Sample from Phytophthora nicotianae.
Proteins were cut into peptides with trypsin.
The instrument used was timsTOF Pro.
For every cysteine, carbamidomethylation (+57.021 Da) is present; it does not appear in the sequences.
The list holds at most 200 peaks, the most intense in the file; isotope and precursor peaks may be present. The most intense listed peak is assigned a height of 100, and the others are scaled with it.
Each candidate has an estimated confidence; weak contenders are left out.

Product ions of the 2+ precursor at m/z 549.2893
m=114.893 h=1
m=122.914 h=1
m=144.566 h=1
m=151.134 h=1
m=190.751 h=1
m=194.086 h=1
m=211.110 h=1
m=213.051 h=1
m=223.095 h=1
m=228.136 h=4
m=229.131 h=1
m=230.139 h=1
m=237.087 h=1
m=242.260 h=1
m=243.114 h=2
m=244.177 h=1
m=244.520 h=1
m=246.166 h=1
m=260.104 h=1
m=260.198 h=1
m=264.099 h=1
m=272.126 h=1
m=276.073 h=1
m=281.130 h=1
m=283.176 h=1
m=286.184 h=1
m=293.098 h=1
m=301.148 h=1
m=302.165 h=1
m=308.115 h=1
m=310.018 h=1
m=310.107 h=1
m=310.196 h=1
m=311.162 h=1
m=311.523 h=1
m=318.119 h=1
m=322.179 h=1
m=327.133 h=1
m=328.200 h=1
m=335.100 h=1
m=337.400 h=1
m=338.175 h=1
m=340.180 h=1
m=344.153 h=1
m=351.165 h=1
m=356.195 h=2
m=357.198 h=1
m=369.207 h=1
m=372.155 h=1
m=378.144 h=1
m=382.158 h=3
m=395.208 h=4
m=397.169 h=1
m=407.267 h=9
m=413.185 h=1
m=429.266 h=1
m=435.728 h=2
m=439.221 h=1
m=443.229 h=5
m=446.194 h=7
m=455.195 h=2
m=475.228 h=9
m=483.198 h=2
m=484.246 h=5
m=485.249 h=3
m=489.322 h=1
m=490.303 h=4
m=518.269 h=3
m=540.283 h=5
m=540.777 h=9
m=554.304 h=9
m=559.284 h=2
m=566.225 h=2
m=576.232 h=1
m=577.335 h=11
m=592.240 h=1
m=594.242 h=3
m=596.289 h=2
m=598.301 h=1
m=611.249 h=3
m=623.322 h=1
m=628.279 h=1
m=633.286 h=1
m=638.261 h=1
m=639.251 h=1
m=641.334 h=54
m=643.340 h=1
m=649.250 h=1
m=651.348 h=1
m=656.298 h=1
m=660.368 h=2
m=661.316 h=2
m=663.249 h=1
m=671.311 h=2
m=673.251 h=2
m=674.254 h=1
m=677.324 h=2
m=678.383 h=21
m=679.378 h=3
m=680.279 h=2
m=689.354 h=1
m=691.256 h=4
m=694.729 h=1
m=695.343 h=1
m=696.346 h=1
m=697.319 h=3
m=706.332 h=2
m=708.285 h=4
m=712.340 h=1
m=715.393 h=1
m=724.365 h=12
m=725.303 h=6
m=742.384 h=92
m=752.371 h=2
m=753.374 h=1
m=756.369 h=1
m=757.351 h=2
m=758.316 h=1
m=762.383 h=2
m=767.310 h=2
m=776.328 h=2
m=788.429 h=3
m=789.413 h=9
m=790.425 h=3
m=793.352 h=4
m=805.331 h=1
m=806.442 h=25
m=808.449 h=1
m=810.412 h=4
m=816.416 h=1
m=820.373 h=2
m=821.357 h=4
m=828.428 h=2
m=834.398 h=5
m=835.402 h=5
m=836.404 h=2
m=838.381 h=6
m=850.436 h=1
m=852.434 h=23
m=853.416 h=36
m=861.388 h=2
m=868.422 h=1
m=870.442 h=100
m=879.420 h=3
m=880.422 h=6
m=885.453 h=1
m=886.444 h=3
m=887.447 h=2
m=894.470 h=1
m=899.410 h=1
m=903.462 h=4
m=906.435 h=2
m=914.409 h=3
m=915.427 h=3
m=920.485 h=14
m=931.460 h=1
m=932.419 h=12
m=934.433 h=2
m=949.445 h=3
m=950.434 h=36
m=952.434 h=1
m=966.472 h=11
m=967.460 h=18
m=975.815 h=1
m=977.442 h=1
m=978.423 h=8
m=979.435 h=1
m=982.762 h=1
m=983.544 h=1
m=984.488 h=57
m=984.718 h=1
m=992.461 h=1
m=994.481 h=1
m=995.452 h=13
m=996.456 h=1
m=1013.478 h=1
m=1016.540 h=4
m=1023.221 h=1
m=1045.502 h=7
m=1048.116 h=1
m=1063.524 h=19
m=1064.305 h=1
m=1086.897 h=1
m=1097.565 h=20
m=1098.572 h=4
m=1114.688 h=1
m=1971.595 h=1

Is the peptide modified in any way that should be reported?
Yes, modified as follows: oxidation on M6.

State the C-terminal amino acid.
Lysine, i.e. K.

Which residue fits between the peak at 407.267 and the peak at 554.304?
A difference of 147.037 is observed; it matches methionine (M) with oxidation, residue mass 147.035.

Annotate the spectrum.
260.198 → y2 +IK
407.267 → y3 +F
554.304 → y4 +M(+15.99)
641.334 → y5 +S
742.384 → y6 +T
870.442 → y7 +Q
435.728 → y7 2+
984.488 → y8 +N
228.136 → b2 +LN
356.195 → b3 +Q
838.381 → b7
490.303 → y4-CH4SO
577.335 → y5-CH4SO
623.322 → y5-H2O
678.383 → y6-CH4SO
806.442 → y7-CH4SO
852.434 → y7-H2O
853.416 → y7-NH3
920.485 → y8-CH4SO
966.472 → y8-H2O
967.460 → y8-NH3
211.110 → b2-NH3
820.373 → b7-H2O
821.357 → b7-NH3
934.433 → b8-NH3
328.200 → a3
540.283 → precursor-H2O 2+
540.777 → precursor-NH3 2+
1097.565 → precursor
357.198 → b3 13C
1098.572 → precursor 13C

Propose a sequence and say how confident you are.
LNQTSM(+15.99)FIK (confidence 99%)